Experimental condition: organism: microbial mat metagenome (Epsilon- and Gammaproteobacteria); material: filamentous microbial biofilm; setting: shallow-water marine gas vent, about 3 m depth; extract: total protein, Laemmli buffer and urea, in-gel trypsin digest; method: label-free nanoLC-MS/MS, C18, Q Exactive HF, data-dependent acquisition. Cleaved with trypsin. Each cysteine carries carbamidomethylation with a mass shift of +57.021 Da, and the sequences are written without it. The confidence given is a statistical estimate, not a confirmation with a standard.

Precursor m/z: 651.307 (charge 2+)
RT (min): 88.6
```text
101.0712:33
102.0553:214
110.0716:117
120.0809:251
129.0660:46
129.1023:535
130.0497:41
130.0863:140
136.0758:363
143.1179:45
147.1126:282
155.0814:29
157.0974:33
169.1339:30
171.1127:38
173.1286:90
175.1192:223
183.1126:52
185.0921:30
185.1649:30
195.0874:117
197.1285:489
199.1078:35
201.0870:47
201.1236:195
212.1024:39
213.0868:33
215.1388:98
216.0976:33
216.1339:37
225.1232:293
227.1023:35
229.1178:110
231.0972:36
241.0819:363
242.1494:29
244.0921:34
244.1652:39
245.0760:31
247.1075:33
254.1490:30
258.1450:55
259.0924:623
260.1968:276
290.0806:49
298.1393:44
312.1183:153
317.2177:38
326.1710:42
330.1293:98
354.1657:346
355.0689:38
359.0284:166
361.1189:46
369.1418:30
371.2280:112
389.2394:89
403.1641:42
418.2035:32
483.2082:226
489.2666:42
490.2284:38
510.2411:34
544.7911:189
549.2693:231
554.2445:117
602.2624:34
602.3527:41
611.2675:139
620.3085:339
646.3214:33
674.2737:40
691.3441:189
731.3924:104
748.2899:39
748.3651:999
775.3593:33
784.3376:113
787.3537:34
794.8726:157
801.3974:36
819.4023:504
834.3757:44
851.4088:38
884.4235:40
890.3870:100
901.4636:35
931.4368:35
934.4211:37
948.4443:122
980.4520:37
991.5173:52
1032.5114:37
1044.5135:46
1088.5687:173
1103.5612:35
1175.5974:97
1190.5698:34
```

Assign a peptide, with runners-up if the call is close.
(pyro)-QIEEAGAACELK, almost certain, 99%

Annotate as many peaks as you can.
[(147.1126, "y1"), (260.1968, "y2"), (389.2394, "y3"), (549.2693, "y4"), (620.3085, "y5"), (691.3441, "y6"), (748.3651, "y7"), (819.4023, "y8"), (948.4443, "y9"), (1190.5698, "y11"), (225.1232, "b2"), (354.1657, "b3"), (483.2082, "b4"), (554.2445, "b5"), (611.2675, "b6"), (129.1023, "y1-H2O"), (130.0863, "y1-NH3"), (371.2280, "y3-H2O"), (801.3974, "y8-H2O"), (197.1285, "a2"), (326.1710, "a3"), (129.0660, "internal AG"), (201.0870, "internal EA"), (231.0972, "internal EE-CO"), (241.0819, "internal EE-H2O"), (259.0924, "internal EE"), (290.0806, "internal CE"), (312.1183, "internal EEA-H2O"), (330.1293, "internal EEA"), (361.1189, "internal ACE"), (403.1641, "internal CEL"), (101.0712, "Q immonium"), (102.0553, "E immonium")]

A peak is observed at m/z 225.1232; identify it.
Identity of m/z 225.1232: b2 - the first 2 residues (QI), charge 1+.

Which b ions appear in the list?
b2, b3, b4, b5 and b6.

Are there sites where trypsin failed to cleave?
None present.

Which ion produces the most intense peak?
m/z 748.3651 is labelled y7, which refers to the last 7 residues (GAACELK), charge 1+.